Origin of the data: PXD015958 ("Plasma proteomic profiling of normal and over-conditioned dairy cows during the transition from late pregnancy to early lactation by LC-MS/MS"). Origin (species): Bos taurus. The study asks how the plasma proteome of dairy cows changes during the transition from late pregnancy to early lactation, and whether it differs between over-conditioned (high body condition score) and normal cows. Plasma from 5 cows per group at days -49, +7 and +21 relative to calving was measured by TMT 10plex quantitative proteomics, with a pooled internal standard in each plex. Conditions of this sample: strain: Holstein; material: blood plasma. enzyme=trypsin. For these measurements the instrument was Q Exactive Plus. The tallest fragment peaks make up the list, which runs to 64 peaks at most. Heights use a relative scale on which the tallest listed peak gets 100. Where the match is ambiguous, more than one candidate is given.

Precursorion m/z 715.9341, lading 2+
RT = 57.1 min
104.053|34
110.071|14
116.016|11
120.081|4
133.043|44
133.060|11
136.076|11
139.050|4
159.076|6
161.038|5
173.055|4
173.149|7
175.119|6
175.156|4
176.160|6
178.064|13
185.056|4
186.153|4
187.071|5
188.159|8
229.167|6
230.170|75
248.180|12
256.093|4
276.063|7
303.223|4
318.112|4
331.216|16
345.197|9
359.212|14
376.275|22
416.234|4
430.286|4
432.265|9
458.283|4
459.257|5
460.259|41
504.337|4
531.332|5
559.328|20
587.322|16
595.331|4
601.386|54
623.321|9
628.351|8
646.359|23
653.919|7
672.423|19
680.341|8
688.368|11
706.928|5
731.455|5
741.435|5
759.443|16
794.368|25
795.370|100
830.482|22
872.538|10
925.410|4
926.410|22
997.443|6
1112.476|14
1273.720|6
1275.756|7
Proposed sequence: [TMT6plex]-TEVSIAPGAK[TMT6plex] [0.99]
Modifications: a TMT 6/10/11-plex tag on the N-terminus and a TMT 6/10/11-plex tag on K10
Chemical formula: C58[13C]8H113N13[15N]2O19
Theoretical neutral mass: 1429.8546 Da
Precursor error: -0.7 ppm
Explained intensity: 41%
Backbone bonds with an ion: 8 of 9
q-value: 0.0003
From protein: Inter-alpha-trypsin inhibitor heavy chain 2 (ITIH2, A0AAA9RW75)
Protein positions: 240-249
Stretches of unproven order: G8-A9
Assigned peaks: 376.275 y1, 504.337 y3, 601.386 y4, 672.423 y5, 872.538 y7, 331.216 b1, 460.259 b2, 559.328 b3, 646.359 b4, 759.443 b5, 830.482 b6, 430.286 y2-NH3, 628.351 b4-H2O, 741.435 b5-H2O, 303.223 a1, 432.265 a2, 531.332 a3, 706.928 precursor-H2O^2, 230.170 whole tag